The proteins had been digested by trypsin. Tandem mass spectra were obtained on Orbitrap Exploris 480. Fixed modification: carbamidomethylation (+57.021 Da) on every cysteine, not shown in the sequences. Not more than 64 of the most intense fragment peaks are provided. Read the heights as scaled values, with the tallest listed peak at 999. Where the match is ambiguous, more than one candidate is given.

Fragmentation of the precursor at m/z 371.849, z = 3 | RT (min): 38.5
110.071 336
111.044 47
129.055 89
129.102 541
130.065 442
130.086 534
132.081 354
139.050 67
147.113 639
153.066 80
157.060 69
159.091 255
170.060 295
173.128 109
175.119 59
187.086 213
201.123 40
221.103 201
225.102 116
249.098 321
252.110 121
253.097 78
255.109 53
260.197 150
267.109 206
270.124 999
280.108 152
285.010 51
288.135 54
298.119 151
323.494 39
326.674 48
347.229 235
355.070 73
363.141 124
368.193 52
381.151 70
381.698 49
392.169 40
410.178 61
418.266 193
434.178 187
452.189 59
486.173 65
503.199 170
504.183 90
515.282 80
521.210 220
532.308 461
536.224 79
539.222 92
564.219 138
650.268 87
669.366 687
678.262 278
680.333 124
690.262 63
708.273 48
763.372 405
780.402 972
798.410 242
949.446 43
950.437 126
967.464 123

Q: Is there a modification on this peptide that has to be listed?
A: Negative.

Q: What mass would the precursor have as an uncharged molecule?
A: Neutral mass = 3 × (m/z − 1.00728) = 1112.525 Da.

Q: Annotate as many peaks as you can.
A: y1+ 147.113, y2+ 260.197, y3+ 347.229, y4+ 418.266, y5+ 532.308, y6+ 669.366, y7+ 798.410, y1-H2O+ 129.102, y1-NH3+ 130.086, y4-NH3++ 201.123, y5-NH3+ 515.282, y6-NH3++ 326.674, y7-H2O+ 780.402, y8-NH3+ 967.464, b2-H2O+ 298.119, b4-H2O+ 564.219, b5-H2O+ 678.262, a2+ 288.135, internal EH-H2O 249.098, internal HN 252.110, internal EH 267.109, internal EHN-H2O 363.141, internal EHN 381.151, internal HNAS 410.178, internal EHNA 452.189, imm. H 110.071, imm. W 159.091

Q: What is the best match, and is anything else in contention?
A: EWEHNASIK
Match confidence: 0.99

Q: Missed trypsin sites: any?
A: Count: 0.

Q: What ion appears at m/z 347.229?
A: m/z: 347.229 | Ion: y3+ | Description: the last 3 residues (SIK), charge 1+